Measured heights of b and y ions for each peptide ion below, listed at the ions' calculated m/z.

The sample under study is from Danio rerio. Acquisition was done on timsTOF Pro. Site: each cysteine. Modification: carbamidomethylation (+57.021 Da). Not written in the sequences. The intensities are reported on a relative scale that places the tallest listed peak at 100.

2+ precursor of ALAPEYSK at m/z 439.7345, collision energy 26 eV
{185.128, 13}[b2]  {397.208, 57}[y3]  {526.251, 50}[y4]  {623.304, 100}[y5]
{694.341, 45}[y6]  {807.425, 19}[y7]

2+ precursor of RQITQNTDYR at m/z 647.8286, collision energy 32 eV
{338.182, 100}[y2]  {398.251, 66}[b3]  {453.209, 68}[y3]  {499.299, 76}[b4]
{627.357, 36}[b5]  {668.300, 27}[y5]  {741.400, 37}[b6]  {796.358, 20}[y6]
{842.448, 19}[b7]  {897.406, 9}[y7]  {957.475, 61}[b8]  {1010.490, 23}[y8]
{1120.538, 56}[b9]  {1138.549, 29}[y9]

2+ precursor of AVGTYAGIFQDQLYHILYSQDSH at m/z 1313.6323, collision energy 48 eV
{243.109, 98}[y2]  {486.194, 67}[y4]  {563.282, 75}[b6]  {573.226, 100}[y5]
{620.304, 22}[b7]  {733.388, 47}[b8]  {736.290, 15}[y6]  {849.374, 32}[y7]
{880.456, 15}[b9]  {1251.600, 30}[b12]  {1262.580, 18}[y10]  {1503.723, 55}[y12]

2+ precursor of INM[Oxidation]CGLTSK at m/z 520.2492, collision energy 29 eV
{234.145, 78}[y2]  {335.193, 97}[y3]  {375.170, 47}[b3]  {448.277, 100}[y4]
{505.298, 66}[y5]  {592.222, 55}[b5]  {665.329, 55}[y6]  {812.364, 56}[y7]
{926.407, 47}[y8]

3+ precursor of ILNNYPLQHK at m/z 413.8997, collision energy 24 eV
{227.175, 8}[b2]  {284.172, 39}[y2]  {311.687, 24}[y5++]  {341.218, 18}[b3]
{412.230, 18}[y3]  {450.240, 18}[y7++]  {455.261, 21}[b4]  {507.262, 20}[y8++]
{525.314, 29}[y4]  {563.804, 30}[y9++]  {618.325, 15}[b5]  {622.367, 100}[y5]
{785.430, 3}[y6]  {899.473, 3}[y7]  {1013.516, 9}[y8]

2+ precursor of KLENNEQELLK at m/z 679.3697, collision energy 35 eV
{242.186, 13}[b2]  {260.197, 54}[y2]  {371.229, 25}[b3]  {373.281, 79}[y3]
{485.272, 27}[b4]  {502.324, 100}[y4]  {599.315, 33}[b5]  {630.382, 75}[y5]
{728.357, 19}[b6]  {759.425, 34}[y6]  {856.416, 60}[b7]  {873.468, 11}[y7]
{985.458, 47}[b8]  {987.511, 26}[y8]  {1098.543, 27}[b9]  {1116.553, 19}[y9]
{1229.637, 26}[y10]

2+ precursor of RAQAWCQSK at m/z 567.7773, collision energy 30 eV
{228.146, 4}[b2]  {234.145, 11}[y2]  {356.204, 17}[b3]  {362.203, 13}[y3]
{427.241, 32}[b4]  {522.234, 23}[y4]  {613.320, 100}[b5]  {708.313, 13}[y5]
{773.351, 26}[b6]  {779.350, 12}[y6]  {901.410, 19}[b7]  {907.409, 11}[y7]
{978.446, 11}[y8]  {988.442, 15}[b8]

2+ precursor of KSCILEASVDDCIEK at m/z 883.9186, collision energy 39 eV
{216.134, 83}[b2]  {276.155, 100}[y2]  {376.165, 93}[b3]  {389.239, 19}[y3]
{489.249, 93}[b4]  {549.270, 37}[y4]  {602.333, 48}[b5]  {664.297, 67}[y5]
{731.376, 80}[b6]  {779.324, 39}[y6]  {802.413, 39}[b7]  {878.392, 41}[y7]
{889.445, 61}[b8]  {965.424, 46}[y8]  {988.513, 19}[b9]  {1036.462, 24}[y9]
{1165.504, 41}[y10]  {1278.588, 20}[y11]  {1378.598, 37}[b12]

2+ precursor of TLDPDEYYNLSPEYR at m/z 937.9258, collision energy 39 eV
{215.139, 23}[b2]  {330.166, 38}[b3]  {338.182, 26}[y2]  {427.219, 13}[b4]
{542.246, 24}[b5]  {564.278, 100}[y4]  {651.310, 78}[y5]  {671.288, 34}[b6]
{764.394, 17}[y6]  {834.352, 32}[b7]  {878.437, 25}[y7]  {997.415, 15}[b8]
{1041.500, 23}[y8]  {1111.458, 12}[b9]  {1204.563, 4}[y9]  {1224.542, 8}[b10]
{1311.574, 28}[b11]  {1448.633, 5}[y11]  {1545.686, 4}[y12]  {1660.713, 4}[y13]

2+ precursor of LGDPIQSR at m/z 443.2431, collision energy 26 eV
{262.151, 8}[y2]  {286.140, 11}[b3]  {383.193, 6}[b4]  {390.210, 24}[y3]
{496.277, 5}[b5]  {503.294, 33}[y4]  {600.346, 100}[y5]  {715.373, 14}[y6]
{772.395, 28}[y7]

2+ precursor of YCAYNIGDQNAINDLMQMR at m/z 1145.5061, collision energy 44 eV
{306.159, 43}[y2]  {324.101, 100}[b2]  {395.138, 48}[b3]  {434.218, 91}[y3]
{558.202, 93}[b4]  {565.258, 66}[y4]  {672.245, 95}[b5]  {678.343, 73}[y5]
{785.329, 57}[b6]  {793.370, 70}[y6]  {907.412, 38}[y7]  {957.377, 46}[b8]
{1020.497, 38}[y8]  {1205.577, 59}[y10]  {1333.635, 55}[y11]

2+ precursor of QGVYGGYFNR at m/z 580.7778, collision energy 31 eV
{285.156, 43}[b3]  {436.230, 61}[y3]  {448.219, 48}[b4]  {599.294, 62}[y4]
{656.315, 57}[y5]  {713.337, 100}[y6]  {725.325, 20}[b7]  {876.400, 69}[y7]
{975.468, 17}[y8]  {986.437, 19}[b9]  {1032.490, 19}[y9]

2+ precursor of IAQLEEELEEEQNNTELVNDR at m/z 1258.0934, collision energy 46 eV
{290.146, 31}[y2]  {313.187, 35}[b3]  {404.189, 96}[y3]  {426.271, 68}[b4]
{503.257, 100}[y4]  {555.314, 61}[b5]  {616.341, 56}[y5]  {684.356, 39}[b6]
{745.384, 73}[y6]  {813.399, 48}[b7]  {846.432, 70}[y7]  {926.483, 12}[b8]
{960.474, 68}[y8]  {1055.526, 29}[b9]  {1074.517, 40}[y9]  {1184.568, 58}[b10]
{1202.576, 32}[y10]  {1313.611, 39}[b11]  {1331.619, 36}[y11]

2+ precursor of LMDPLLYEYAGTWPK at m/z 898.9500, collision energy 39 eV
{244.166, 11}[y2]  {245.132, 10}[b2]  {360.159, 56}[b3]  {430.245, 23}[y3]
{457.212, 26}[b4]  {531.293, 11}[y4]  {570.296, 53}[b5]  {588.314, 39}[y5]
{659.351, 29}[y6]  {683.380, 75}[b6]  {822.414, 52}[y7]  {846.443, 26}[b7]
{951.457, 74}[y8]  {975.486, 14}[b8]  {1114.520, 100}[y9]  {1138.549, 4}[b9]
{1209.586, 3}[b10]  {1227.604, 33}[y10]  {1266.608, 2}[b11]  {1340.688, 10}[y11]
{1367.655, 2}[b12]  {1437.741, 11}[y12]  {1552.768, 6}[y13]  {1553.734, 1}[b13]